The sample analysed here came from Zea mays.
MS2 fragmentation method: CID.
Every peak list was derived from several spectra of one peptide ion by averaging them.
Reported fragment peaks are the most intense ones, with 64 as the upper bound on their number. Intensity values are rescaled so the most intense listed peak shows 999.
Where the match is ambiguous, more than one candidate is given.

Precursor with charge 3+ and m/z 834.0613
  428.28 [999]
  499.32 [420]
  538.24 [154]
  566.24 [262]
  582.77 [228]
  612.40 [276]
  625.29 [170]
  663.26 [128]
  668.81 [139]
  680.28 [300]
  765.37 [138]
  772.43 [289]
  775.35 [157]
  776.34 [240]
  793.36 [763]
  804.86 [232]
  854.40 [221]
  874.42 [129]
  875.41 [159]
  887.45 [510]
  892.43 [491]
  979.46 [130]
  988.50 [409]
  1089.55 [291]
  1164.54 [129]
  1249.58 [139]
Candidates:
* YTSDVNIVSNASC[Carbamidomethyl]TTN[Deamidated]C[Carbamidomethyl]LAPLAK: secure
Modified residues: carbamidomethylation on C13, deamidation on N16 and carbamidomethylation on C17; Share of listed intensity explained: 97%; Bonds covered: 14 of 22; Order taken from the database: Y1-V5, N10-A11, P20-K23
Fragment annotation: 428.28 = y4; 499.32 = y5; 538.24 = a5; 566.24 = b5; 612.40 = y6; 625.29 = y11^2; 663.26 = b6-NH3; 668.81 = y12^2; 680.28 = b6; 765.37 = a7; 772.43 = y7; 775.35 = b7-H2O; 776.34 = b7-NH3; 793.36 = b7; 804.86 = y15^2; 854.40 = y16^2; 874.42 = b8-H2O; 875.41 = b8-NH3; 887.45 = y8; 892.43 = b8; 979.46 = b9; 988.50 = y9; 1089.55 = y10; 1164.54 = b11; 1249.58 = y11